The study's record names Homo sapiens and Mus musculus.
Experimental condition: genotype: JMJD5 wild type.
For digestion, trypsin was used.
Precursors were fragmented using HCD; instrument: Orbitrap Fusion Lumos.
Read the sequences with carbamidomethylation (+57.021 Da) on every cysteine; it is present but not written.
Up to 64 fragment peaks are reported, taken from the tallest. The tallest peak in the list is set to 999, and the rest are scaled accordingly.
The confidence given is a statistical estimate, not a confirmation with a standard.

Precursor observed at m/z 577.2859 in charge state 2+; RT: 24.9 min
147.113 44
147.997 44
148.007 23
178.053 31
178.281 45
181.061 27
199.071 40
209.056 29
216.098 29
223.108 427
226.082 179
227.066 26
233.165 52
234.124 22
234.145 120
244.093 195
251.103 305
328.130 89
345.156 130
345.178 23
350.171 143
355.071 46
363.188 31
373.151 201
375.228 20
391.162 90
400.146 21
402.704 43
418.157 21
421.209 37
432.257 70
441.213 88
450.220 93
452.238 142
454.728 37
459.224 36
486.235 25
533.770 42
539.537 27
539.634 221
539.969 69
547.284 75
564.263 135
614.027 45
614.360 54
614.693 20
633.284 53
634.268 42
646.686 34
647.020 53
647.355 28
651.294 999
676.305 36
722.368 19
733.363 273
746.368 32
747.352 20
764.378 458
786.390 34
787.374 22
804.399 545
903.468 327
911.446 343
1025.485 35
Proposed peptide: SYVAWDREK
Confidence: almost certain, 99%
PTMs: none | Elemental formula: C52H76N14O16 | Calculated monoisotopic mass: 1152.5564 Da | Precursor mass error: +0.8 ppm | Explained intensity: 39% | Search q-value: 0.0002 | Organism: Homo sapiens | Measured neutral mass: 1152.557 Da
Assigned peaks: 147.11 is y1 | 432.26 is y3 | 547.28 is y4 | 733.36 is y5 | 804.40 is y6 | 402.70 is y6^2 | 903.47 is y7 | 452.24 is y7^2 | 533.77 is y8^2 | 251.10 is b2 | 350.17 is b3 | 421.21 is b4 | 786.39 is y6-H2O | 787.37 is y6-NH3 | 223.11 is a2 | 373.15 is int. AWD
Likely co-fragmented peptide: ENFLSNSESK/2 at m/z 577.77, with 234.15 is y2 | 244.09 is b2 | 363.19 is y3 | 391.16 is b3 | 450.22 is y4 | 564.26 is y5 | 651.29 is y6 | 764.38 is y7 | 911.45 is y8 | 1025.49 is y9